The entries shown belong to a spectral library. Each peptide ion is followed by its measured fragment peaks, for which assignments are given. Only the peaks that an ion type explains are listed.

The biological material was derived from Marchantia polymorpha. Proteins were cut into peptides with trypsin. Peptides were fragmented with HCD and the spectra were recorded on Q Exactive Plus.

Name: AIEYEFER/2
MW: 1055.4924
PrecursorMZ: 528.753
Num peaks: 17
102.055 7 immonium E
120.081 5 immonium F
136.075 10 immonium Y
157.133 100 a2+
175.118 19 y1+
185.128 50 b2+
215.139 4 int(IE-CO)
243.133 5 int(IE)
286.176 4 a3+
304.161 4 y2+
314.170 4 b3+
434.201 3 y3-NH3+
451.228 15 y3+
580.272 13 y4+
743.334 34 y5+
854.362 12 y6-H2O+
872.370 65 y6+
Reliability: 99%

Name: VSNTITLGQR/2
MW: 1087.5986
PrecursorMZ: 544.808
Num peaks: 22
159.112 32 a2+
175.118 21 y1+
187.107 26 b2+
197.128 11 int(TI-H2O)
202.082 8 int(SN)
215.138 9 int(TI)
216.097 11 int(NT)
285.118 9 int(SNT-H2O)
303.129 7 int(SNT)
360.198 30 y3+
384.186 15 b4-H2O+
385.729 10 y7-H2O++
402.196 10 b4+
442.750 10 y8-H2O++
473.283 20 y4+
486.264 12 y9-H2O++
497.268 8 b5-H2O+
574.330 100 y5+
687.412 52 y6+
788.458 31 y7+
902.507 27 y8+
989.532 28 y9+
Reliability: 99%

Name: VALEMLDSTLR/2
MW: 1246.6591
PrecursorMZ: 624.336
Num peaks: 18
143.118 43 a2+
157.133 12 int(AL-CO)
171.112 75 b2+
175.119 14 y1+
185.128 12 int(AL)
215.138 23 int(TL)
243.133 40 int(LE)
284.196 21 b3+
314.168 11 int(ALE)
374.171 9 int(LEM)
413.239 11 b4+
476.281 35 y4+
591.308 52 y5+
704.391 62 y6+
835.432 100 y7+
946.464 12 y8-H2O+
964.474 80 y8+
1077.557 45 y9+
Reliability: 99%